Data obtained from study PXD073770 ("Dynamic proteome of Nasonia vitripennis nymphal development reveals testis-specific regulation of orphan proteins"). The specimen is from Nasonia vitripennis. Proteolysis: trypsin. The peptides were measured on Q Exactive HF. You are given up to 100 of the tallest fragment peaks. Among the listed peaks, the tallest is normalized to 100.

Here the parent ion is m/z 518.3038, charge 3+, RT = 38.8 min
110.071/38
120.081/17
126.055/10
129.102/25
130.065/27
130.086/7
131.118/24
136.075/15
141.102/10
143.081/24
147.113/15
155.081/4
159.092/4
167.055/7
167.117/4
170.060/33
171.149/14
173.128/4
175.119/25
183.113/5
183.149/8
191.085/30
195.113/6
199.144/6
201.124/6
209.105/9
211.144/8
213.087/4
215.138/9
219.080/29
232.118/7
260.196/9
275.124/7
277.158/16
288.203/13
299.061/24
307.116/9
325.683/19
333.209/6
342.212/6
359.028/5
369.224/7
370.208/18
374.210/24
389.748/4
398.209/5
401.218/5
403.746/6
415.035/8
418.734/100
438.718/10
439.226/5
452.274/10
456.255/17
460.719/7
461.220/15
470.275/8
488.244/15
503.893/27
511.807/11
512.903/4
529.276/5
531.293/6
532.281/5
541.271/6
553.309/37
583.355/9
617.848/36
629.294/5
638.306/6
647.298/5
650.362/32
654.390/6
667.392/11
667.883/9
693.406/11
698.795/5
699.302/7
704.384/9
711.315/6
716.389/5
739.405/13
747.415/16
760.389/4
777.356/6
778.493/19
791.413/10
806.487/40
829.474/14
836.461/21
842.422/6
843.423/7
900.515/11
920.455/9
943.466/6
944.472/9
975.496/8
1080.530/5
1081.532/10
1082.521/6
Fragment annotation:
806.487,b8
553.309,y5
650.362,y6
175.119,y1
374.210,y7^2
325.683,y6^2
778.493,a8
456.255,y4
277.158,y5^2
747.415,y7
693.406,b7
452.274,b9^2
403.746,b8^2
439.226,y4-NH3
155.081,b2
Proposed peptide: GPTARPILPPPPPSR
Confidence in the match: very high
Modifications: none
Explained intensity: 22%
Order not shown by the fragments: G1-P2, T3-I7, P12-S14